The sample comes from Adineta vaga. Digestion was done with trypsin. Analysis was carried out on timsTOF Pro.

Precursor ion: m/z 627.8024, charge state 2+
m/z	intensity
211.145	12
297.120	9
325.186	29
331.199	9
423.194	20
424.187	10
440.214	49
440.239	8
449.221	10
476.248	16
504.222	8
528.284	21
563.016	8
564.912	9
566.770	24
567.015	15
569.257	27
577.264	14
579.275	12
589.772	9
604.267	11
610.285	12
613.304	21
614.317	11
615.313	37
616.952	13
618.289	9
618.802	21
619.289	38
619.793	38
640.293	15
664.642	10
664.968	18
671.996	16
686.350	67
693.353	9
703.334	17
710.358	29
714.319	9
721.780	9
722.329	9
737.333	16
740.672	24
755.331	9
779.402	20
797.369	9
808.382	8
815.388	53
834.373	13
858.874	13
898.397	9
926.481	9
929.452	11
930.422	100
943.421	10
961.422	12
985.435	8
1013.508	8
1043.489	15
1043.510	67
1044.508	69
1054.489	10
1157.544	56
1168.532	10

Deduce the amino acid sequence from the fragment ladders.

The precursor's neutral mass is 1253.590 Da, given m/z 627.8024 and charge 2+.

y ladder (C-terminus first), start = water + proton (19.018):
y(n) 528.284: +509.266 = a gap, left open
y(n) 615.313: +87.029 = S
y(n) 686.350: +71.037 = A
y(n) 815.388: +129.038 = E
y(n) 930.422: +115.034 = D
y(n) 1043.510: +113.088 = L/I
y(n) 1157.544: +114.034 = N
MH+ minus the last y ion: 97.05 = P

Series: b; read from: N-terminus; start: a proton (1.007):
b(n) 325.186: +324.179 = a gap, left open
b(n) 440.214: +115.028 = D
b(n) 569.257: +129.043 = E
b(n) 640.293: +71.036 = A
b(n) 961.422: +321.129 = a gap, left open
Last b -> MH+ - H2O (whole peptide): 275.16 = a gap that could be F + K

b 961.422 plus y 528.284 differs from the neutral mass plus two protons by 234.10 = a gap that could be A + Y, or F + S, or H + P

Combined: PNLDEAS<234.10><275.16>. These steps give only the mass of each gap. Read L as L or I.

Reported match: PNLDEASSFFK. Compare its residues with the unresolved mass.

234.10: SF, 234.100 by calculation
275.16: FK, 275.163 by calculation
The whole peptide comes to 1253.593 Da, against 1253.590 measured.

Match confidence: very strong, 99%
Assigned peaks: 528.284 is y4, 615.313 is y5, 686.350 is y6, 815.388 is y7, 930.422 is y8, 1043.510 is y9, 1157.544 is y10, 579.275 is y10^2+, 325.186 is b3, 440.214 is b4, 569.257 is b5, 640.293 is b6, 961.422 is b9, 943.421 is b9-18, 618.802 is parent-18^2+, 619.289 is parent-17^2+, 619.793 is parent-17^2+ 13C, 1044.508 is y9 13C